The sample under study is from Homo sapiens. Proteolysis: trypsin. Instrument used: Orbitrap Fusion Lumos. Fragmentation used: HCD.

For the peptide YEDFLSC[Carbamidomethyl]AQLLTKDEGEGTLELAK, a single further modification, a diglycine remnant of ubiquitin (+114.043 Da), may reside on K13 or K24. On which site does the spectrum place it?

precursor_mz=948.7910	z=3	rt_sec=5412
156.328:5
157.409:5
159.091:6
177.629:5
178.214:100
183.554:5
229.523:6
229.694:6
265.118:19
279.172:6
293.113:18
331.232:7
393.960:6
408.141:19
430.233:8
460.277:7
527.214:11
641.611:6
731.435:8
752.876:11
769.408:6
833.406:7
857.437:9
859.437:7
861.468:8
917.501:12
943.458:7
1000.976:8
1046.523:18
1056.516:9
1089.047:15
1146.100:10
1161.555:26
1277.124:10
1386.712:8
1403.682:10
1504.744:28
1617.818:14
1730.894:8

Ion evidence (y9+ at 917.501, y10+ at 1046.523 and y11+ at 1161.555) fits K13, not K24. The modification resides on K13; written in full, YEDFLSC[Carbamidomethyl]AQLLTK[GG]DEGEGTLELAK.

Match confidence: near certain, 99%
Peak annotations: 265.12 is a2+ | 293.11 is b2+ | 331.23 is y3+ | 408.14 is b3+ | 460.28 is y4+ | 731.44 is y7+ | 752.88 is y13++ | 833.41 is b13-H2O++ | 857.44 is y15-NH3++ | 917.50 is y9+ | 1046.52 is y10+ | 1089.05 is y19++ | 1161.56 is y11+ | 1403.68 is y12+ | 1504.74 is y13+ | 1617.82 is y14+ | 1730.89 is y15+